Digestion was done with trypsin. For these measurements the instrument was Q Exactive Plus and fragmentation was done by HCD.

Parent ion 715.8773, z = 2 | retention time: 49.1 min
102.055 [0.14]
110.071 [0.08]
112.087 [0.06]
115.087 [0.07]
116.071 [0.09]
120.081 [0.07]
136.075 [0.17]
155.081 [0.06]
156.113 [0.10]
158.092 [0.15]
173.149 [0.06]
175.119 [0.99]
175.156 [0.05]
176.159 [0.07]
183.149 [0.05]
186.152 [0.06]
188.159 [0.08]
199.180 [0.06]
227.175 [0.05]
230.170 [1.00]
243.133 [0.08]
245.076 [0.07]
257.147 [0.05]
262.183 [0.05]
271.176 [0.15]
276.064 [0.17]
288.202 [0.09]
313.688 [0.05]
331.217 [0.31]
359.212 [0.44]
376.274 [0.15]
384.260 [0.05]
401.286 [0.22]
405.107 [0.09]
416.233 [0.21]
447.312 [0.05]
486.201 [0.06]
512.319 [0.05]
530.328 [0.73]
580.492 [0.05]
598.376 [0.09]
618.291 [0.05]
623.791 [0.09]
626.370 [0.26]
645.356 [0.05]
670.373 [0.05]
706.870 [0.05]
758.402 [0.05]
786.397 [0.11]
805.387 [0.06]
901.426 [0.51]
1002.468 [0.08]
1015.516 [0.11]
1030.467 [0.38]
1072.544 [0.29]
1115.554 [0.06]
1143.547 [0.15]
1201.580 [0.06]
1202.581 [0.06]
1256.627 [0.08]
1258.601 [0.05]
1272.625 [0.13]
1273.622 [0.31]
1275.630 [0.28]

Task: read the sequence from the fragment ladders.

Given a precursor m/z of 715.8773 and a charge of 2+, the neutral mass equals 1429.740 Da.

y ladder (C-terminus first), start = water + proton (19.018):
y1 175.119: +156.101 = R
y2 288.202: +113.083 = L/I
y3 401.286: +113.084 = L/I
y4 530.328: +129.042 = E
y5 645.356: +115.028 = D
y6 805.387: +160.031 = C(+57.02)
y8 1015.516: +210.129 = possibly L/I + P
y9 1072.544: +57.028 = G
Step from the last y ion to MH+: 358.20 = E with the terminal +229.16

The b ions, taken from the N-terminus, build up from a proton (1.007):
b1 359.212: +358.205 = E with the terminal +229.16
b2 416.233: +57.021 = G
b4 626.370: +210.137 = possibly L/I + P
b5 786.397: +160.027 = C(+57.02)
b6 901.426: +115.029 = D
b7 1030.467: +129.041 = E
b8 1143.547: +113.080 = L/I
b9 1256.627: +113.080 = L/I
Remainder from the last b ion to MH+ minus water: 156.11 = R

Reading, N- to C-terminus: [+229.1629]-EG[210.137]C[+57.0215]DELLR (unresolved stretches are given as masses). L = Leu or Ile.

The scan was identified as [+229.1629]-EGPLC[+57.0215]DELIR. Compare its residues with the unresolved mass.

PL weighs 210.137, for the gap of 210.137.
Total: 1429.744 Da calculated, 1429.740 Da from the precursor.

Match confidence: 99%
Ions assigned: y1 (175.119); y2 (288.202); y3 (401.286); y4 (530.328); y5 (645.356); y6 (805.387); y8 (1015.516); y9 (1072.544); b1 (359.212); b2 (416.233); b4 (626.370); b5 (786.397); b6 (901.426); b7 (1030.467); b8 (1143.547); b9 (1256.627); y1-NH3 (158.092); y2-NH3 (271.176); y3-NH3 (384.260); y4-H2O (512.319); a1 (331.217); a4 (598.376); a5 (758.402); a7 (1002.468); a8 (1115.554); precursor-H2O++ (706.870); internal GP (155.081); internal LI-CO (199.180); internal LI (227.175); internal EL (243.133); internal DE (245.076); internal C[+57.0215]D (276.064); internal C[+57.0215]DE (405.107); internal PLC[+57.0215]D (486.201); E immonium (102.055); R-NH3 immonium (112.087); whole tag (230.170)